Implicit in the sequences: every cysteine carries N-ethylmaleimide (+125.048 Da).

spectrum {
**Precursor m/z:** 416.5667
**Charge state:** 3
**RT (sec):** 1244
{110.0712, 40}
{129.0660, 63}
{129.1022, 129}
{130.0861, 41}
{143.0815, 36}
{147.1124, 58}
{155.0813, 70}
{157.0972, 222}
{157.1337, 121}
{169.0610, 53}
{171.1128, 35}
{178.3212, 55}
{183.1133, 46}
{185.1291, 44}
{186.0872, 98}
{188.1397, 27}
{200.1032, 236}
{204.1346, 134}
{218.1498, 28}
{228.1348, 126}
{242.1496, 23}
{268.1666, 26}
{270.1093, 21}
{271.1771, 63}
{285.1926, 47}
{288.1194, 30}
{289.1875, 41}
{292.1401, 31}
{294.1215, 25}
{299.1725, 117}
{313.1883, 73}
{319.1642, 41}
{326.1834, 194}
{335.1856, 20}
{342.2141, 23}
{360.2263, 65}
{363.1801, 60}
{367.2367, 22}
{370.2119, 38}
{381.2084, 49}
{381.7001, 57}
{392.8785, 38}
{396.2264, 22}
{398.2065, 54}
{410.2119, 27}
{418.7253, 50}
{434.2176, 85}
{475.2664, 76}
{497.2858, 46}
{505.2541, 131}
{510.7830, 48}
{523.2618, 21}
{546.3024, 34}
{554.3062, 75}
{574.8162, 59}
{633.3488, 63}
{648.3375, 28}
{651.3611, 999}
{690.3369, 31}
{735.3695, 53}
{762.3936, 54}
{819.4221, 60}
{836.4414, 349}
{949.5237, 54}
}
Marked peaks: 110.0712 [immonium H] | 129.0660 [internal GA] | 129.1022 [a2] | 130.0861 [y1-17] | 143.0815 [internal AA] | 147.1124 [y1] | 155.0813 [internal PG] | 157.0972 [b2] | 157.1337 [internal AL-28] | 171.1128 [internal LG] | 185.1291 [internal AL] | 186.0872 [internal GQ] | 200.1032 [internal GAA] | 218.1498 [y2] | 228.1348 [b3] | 242.1496 [internal ALG] | 271.1771 [y3-18] | 289.1875 [y3] | 292.1401 [internal PGH] | 299.1725 [b4] | 313.1883 [internal GAAL] | 326.1834 [y7^2] | 342.2141 [y4-18] | 360.2263 [y4] | 363.1801 [internal PGHA] | 370.2119 [internal ALGQ] | 381.7001 [y8-17^2] | 396.2264 [internal LGQP] | 410.2119 [y9-17^2] | 418.7253 [y9^2] | 434.2176 [internal PGHAA] | 475.2664 [y10^2] | 497.2858 [y5] | 505.2541 [internal PGHAAA] | 510.7830 [y11^2] | 546.3024 [y12^2] | 554.3062 [y6] | 574.8162 [y13^2] | 651.3611 [y7] | 762.3936 [y8-17] | 819.4221 [y9-17] | 836.4414 [y9] | 949.5237 [y10]
Candidate: VGAALGQPGHAAAK 99%
PTMs: none
Formula: C54H90N18O16
Monoisotopic mass: 1246.6782 Da
Explained intensity: 83%
Backbone bonds with an ion: 12 of 13
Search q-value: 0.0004
Source protein: HECT-type E3 ubiquitin transferase (FGENESH: predicted gene_6.181, A0A0K3CEP6)
Position in protein: 2929-2942
Species: Rhodotorula toruloides
Residues the ladder does not order: G6-Q7

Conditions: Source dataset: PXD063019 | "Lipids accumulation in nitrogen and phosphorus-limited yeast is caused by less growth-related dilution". The study's record names Yarrowia lipolytica and Rhodotorula toruloides. Sample conditions: strain: IFO0880; material: cells; method: label-free data-dependent acquisition, Orbitrap Fusion Lumos. The digesting enzyme was trypsin. The data were collected using HCD fragmentation.